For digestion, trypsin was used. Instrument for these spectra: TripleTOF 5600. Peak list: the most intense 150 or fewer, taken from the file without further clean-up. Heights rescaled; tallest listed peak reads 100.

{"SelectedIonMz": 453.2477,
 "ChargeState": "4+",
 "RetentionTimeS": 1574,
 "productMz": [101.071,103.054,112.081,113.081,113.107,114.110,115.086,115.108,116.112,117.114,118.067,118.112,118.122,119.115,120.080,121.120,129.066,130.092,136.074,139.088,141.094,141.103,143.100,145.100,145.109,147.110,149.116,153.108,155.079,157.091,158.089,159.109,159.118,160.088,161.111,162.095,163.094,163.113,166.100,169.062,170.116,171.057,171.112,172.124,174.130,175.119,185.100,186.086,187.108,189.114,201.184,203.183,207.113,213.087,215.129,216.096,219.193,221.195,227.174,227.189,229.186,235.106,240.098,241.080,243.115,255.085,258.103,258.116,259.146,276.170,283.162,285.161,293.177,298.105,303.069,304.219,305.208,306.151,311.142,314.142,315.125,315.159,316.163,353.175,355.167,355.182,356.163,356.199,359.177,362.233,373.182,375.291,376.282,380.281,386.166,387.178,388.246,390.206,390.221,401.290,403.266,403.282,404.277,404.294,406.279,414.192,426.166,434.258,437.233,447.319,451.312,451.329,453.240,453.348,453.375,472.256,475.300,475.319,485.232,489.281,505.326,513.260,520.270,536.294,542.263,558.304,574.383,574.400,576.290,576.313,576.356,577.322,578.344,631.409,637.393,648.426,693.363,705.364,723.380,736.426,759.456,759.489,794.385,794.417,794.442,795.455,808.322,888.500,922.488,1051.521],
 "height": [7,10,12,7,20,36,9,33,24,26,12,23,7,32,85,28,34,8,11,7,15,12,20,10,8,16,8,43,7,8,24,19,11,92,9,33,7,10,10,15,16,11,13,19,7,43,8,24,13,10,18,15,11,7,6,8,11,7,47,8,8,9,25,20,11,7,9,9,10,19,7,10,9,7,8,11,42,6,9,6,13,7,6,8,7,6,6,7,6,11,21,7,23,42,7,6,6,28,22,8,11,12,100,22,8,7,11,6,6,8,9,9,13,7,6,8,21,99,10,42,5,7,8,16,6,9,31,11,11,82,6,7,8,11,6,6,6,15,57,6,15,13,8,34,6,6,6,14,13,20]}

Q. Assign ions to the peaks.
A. y1 +R at 175.119, y2 +T at 276.170, y3 +N at 390.206, y4 +V at 489.281, y5 +S at 576.313, y6 +F at 723.380, y7 +A at 794.417, y8 +Q at 922.488, y9 +E at 1051.521, b1 +[iTRAQ8plex]-V at 404.277, b2 +A at 475.319, b3 +V at 574.383, b4 +G at 631.409, b5 +Q at 759.456, b6 +E at 888.500, y3-NH3 at 373.182, y4-NH3 at 472.256, y5-H2O at 558.304, y6-H2O at 705.364, a1 at 376.282, a2 at 447.319, int QEQ at 386.166, immonium Q at 101.071, reporter at 113.107, reporter at 114.110, reporter at 115.108, reporter at 116.112, reporter at 117.114, reporter at 118.112, reporter at 118.122, reporter at 119.115, reporter at 121.120, y5 isotope at 577.322

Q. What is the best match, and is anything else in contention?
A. [iTRAQ8plex]-VAVGQEQAFSVNTR
ID confidence: secure
Lower-ranked matches: none

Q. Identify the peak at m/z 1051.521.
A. The ion at m/z 1051.521 is y9, corresponding to the last 9 residues (EQAFSVNTR), charge 1+.